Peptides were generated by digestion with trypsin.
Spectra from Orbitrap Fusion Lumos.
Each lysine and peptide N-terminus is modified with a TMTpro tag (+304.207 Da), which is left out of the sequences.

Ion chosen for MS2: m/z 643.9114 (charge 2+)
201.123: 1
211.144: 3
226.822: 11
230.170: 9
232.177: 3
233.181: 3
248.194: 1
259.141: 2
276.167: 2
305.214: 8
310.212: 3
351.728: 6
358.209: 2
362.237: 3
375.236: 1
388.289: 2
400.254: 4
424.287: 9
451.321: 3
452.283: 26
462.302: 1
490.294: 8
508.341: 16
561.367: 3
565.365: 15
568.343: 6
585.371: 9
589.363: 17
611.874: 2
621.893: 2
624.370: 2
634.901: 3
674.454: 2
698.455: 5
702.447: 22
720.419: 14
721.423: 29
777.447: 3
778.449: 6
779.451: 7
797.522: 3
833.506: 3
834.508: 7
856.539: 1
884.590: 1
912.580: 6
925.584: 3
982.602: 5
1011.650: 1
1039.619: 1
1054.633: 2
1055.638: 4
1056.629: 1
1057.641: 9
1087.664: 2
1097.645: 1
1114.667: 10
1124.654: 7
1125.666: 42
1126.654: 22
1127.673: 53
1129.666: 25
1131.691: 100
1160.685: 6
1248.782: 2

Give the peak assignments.
mz,ion
259.141,y2-NH3
276.167,y2
305.214,whole tag
358.209,y3-NH3
362.237,b1
375.236,y3
462.302,a2
490.294,b2
561.367,a3
568.343,y5-NH3
585.371,y5
589.363,b3
634.901,parent-H2O++
674.454,a4
698.455,y6
702.447,b4
797.522,y7
884.590,a6
912.580,b6
925.584,y8
1011.650,b7

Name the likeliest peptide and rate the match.
GQVLPLVTR
Conf.: 0.99

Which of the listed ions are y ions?
y2, y3, y5, y6, y7 and y8.

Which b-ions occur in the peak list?
b1, b2, b3, b4, b6 and b7.